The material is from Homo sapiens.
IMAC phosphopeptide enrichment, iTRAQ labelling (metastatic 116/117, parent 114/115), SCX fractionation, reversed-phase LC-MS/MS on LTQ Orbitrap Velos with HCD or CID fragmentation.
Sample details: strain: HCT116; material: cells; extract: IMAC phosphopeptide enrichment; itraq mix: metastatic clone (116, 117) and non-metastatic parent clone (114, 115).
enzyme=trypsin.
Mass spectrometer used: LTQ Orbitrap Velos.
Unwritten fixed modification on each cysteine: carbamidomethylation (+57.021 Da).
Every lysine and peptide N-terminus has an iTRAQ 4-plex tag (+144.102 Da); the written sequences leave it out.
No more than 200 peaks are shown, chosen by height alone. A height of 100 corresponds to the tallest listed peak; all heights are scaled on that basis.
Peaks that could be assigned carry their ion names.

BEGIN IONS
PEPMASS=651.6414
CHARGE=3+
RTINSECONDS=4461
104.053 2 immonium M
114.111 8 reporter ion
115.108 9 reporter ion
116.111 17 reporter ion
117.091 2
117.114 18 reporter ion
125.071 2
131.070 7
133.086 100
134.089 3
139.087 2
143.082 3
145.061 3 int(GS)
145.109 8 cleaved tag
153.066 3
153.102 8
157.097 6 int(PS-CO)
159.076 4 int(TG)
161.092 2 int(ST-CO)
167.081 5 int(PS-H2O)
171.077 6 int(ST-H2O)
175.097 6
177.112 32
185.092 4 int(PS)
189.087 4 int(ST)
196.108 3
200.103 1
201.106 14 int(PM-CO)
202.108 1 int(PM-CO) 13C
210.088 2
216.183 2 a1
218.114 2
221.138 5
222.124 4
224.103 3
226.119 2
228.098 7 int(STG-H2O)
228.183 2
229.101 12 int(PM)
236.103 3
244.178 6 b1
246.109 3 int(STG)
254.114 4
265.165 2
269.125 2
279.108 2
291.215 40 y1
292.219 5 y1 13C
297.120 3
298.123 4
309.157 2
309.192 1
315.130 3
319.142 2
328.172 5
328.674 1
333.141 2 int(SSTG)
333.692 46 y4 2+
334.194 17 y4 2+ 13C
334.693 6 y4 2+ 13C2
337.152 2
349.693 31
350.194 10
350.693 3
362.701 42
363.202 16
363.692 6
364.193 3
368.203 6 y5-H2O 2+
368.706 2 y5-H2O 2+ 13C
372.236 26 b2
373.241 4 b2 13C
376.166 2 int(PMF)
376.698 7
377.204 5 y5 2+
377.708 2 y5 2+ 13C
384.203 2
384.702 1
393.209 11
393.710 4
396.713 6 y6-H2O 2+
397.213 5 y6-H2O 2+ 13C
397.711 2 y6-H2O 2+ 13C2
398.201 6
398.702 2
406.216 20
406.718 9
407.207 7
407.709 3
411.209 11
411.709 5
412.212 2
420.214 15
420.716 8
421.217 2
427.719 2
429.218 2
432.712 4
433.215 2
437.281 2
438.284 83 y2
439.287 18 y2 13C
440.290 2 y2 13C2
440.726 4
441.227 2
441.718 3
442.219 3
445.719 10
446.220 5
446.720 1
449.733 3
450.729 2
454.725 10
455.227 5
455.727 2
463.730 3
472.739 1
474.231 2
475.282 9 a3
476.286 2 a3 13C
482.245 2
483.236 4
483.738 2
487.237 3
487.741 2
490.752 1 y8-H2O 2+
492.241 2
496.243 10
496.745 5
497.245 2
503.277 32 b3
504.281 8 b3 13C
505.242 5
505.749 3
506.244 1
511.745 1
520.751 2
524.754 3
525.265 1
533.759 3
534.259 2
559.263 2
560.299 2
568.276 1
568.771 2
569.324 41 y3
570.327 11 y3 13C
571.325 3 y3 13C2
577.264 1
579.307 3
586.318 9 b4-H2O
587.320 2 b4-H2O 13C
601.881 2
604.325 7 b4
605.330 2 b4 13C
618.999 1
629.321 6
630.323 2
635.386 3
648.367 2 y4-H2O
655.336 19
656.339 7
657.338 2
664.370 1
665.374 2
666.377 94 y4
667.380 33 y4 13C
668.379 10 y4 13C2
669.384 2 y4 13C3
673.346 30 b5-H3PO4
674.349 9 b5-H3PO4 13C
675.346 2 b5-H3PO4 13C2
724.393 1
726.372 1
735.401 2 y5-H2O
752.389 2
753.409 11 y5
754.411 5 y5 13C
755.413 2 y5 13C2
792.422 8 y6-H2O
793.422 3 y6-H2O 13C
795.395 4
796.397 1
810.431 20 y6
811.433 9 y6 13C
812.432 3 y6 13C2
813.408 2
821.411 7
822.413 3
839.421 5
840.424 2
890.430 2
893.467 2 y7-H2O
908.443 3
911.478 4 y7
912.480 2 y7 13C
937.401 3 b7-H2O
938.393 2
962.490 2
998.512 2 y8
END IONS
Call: VQMTS[Phospho]PSSTGSPMFK [good]
Chemical formula: C75[13C]6H134N19[15N]2O28PS2
Error: -0.2 ppm
Explained intensity: 55%
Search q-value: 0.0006
Protein: Nuclear pore complex protein Nup153 (NUP153, P49790)
Protein positions: 512-526
Species: Homo sapiens
Residues whose order the peaks leave open: S5-S7